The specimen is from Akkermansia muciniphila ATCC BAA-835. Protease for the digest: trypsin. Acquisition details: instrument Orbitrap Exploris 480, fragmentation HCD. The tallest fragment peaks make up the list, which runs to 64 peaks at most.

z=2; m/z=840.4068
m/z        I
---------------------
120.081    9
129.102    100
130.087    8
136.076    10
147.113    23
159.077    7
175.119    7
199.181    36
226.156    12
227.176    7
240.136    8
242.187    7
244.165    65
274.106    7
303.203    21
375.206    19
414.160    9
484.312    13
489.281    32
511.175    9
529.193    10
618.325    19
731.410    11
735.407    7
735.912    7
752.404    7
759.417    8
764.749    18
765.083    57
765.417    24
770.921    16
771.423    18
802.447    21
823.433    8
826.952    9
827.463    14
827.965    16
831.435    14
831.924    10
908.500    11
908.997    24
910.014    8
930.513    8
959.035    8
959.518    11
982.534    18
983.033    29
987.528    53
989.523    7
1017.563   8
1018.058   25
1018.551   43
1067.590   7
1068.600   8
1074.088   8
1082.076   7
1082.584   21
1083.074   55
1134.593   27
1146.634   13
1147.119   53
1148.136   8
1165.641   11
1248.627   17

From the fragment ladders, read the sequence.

Converting the precursor at m/z 840.4068 (2+) to neutral mass gives 1678.799 Da.

Beginning at water plus a proton (19.018), read the y ions from the C-terminus:
y1 147.113: +128.095 = K
y(n) 303.203: +156.090 = a gap that could be R, or G + V
y(n) 489.281: +186.078 = W
y(n) 618.325: +129.044 = E
y(n) 731.410: +113.085 = L/I
y(n) 802.447: +71.037 = A
y(n) 930.513: +128.066 = Q
y(n) 987.528: +57.015 = G
y(n) 1134.593: +147.065 = F
y(n) 1248.627: +114.034 = N
Step from the final y ion to the whole peptide (MH+): 431.18 = a gap, left open

The b ions, taken from the N-terminus, build up from a proton (1.007):
b2 159.077: +158.070 = a gap that could be A + S, or G + T
b3 274.106: +115.029 = D

From b 274.106, y 1248.627 and the neutral mass: 158.08 = a gap that could be A + S, or G + T

That gives [gap 158.070]D[gap 158.08]NFGQALEW[gap 156.090]K; these steps do not settle the rest. Mass does not tell L from I, so L stands for either.

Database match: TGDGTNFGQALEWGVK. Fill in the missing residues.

The gap of 158.070 is TG, calculated 158.069.
The gap of 158.08 is GT, calculated 158.069.
The gap of 156.090 is GV, calculated 156.090.
The whole peptide comes to 1678.795 Da, against 1678.799 measured.

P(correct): 0.99
Peaks accounted for:
y1+: 147.113
y3+: 303.203
y4+: 489.281
y5+: 618.325
y6+: 731.410
y7+: 802.447
y8+: 930.513
y9+: 987.528
y10+: 1134.593
y11+: 1248.627
b2+: 159.077
b3+: 274.106
y1-H2O+: 129.102
y1-NH3+: 130.087
b5-H2O+: 414.160
b6-NH3+: 529.193
imm(F): 120.081